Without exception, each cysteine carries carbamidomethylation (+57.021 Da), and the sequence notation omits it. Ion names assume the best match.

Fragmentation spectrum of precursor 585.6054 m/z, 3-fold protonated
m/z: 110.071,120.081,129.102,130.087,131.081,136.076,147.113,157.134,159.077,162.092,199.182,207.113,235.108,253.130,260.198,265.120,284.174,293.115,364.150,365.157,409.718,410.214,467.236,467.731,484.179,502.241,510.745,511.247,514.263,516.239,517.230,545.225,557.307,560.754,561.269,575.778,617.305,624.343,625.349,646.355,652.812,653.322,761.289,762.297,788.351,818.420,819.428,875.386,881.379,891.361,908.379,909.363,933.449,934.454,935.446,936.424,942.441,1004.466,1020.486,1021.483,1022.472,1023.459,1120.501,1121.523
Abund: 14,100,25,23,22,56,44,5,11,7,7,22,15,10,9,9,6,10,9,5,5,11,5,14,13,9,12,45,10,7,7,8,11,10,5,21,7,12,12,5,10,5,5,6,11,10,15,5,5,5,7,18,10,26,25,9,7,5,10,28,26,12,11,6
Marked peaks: 120.08 = immonium F; 136.08 = immonium Y; 147.11 = y1; 129.10 = y1-H2O; 130.09 = y1-NH3; 131.08 = a2; 110.07 = immonium H; 1120.50 = y9; 788.35 = y6; 159.08 = b2; 652.81 = y11++; 560.75 = y9++; 364.15 = internal-AYE; 617.31 = y10++; 284.17 = y2
Top candidate: SAYEALGQFCCALHK
How sure: high, 99%
Close rivals: none in contention
Modifications: only the fixed ones
Backbone bonds with an ion: 7 of 14
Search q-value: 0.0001
From protein: Importin-4 (Ipo4, Q8VI75)
Protein's organism: Mus musculus
Measured neutral mass: 1753.794 Da

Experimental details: Organism of origin: Mus musculus. Conditions of this sample: material: primary myoblasts; genotype: floxed control (Tnf flox); time: 2 days differentiation; extract: cytoplasmic protein fraction. Digest: trypsin. Fragment spectra were generated by HCD and measured on Orbitrap Exploris 480.